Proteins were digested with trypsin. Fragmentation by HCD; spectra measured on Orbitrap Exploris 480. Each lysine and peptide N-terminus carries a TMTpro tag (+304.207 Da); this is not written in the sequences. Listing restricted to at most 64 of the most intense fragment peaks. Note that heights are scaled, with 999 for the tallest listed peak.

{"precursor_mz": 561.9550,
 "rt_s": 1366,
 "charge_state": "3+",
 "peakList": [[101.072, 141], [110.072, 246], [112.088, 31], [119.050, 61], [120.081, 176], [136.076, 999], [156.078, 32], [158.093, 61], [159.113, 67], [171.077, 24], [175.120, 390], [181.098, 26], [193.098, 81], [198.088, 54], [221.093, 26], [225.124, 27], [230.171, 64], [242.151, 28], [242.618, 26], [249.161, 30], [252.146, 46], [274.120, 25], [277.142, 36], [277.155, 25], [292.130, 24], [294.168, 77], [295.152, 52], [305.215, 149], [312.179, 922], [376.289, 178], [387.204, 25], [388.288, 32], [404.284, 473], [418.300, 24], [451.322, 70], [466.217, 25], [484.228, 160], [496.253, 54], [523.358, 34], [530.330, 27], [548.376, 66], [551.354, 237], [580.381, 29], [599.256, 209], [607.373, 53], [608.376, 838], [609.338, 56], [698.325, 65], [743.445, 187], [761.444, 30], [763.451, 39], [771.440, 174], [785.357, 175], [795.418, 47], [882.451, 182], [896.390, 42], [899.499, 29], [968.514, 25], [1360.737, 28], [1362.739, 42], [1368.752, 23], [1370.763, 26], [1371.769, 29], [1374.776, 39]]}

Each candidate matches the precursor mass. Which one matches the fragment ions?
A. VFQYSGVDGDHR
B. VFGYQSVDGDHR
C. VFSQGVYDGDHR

B, peptide VFGYQSVDGDHR. Count of matched b and y ions: 8 for A, 12 for B and 7 for C.

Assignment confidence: 99%
Assigned peaks: 101.072 immonium Q | 110.072 immonium H | 112.088 immonium R-NH3 | 120.081 immonium F | 136.076 immonium Y | 158.093 y1-NH3+ | 175.120 y1+ | 193.098 internal GY-CO | 221.093 internal GY | 242.618 y4++ | 292.130 internal YQ | 294.168 y2-H2O+ | 295.152 y2-NH3+ | 305.215 tag ion | 312.179 y2+ | 376.289 a1+ | 404.284 b1+ | 466.217 y4-H2O+ | 484.228 y4+ | 523.358 a2+ | 551.354 b2+ | 580.381 a3+ | 599.256 y5+ | 608.376 b3+ | 698.325 y6+ | 743.445 a4+ | 771.440 b4+ | 785.357 y7+ | 896.390 y8-NH3+ | 899.499 b5+ | 968.514 b6-H2O+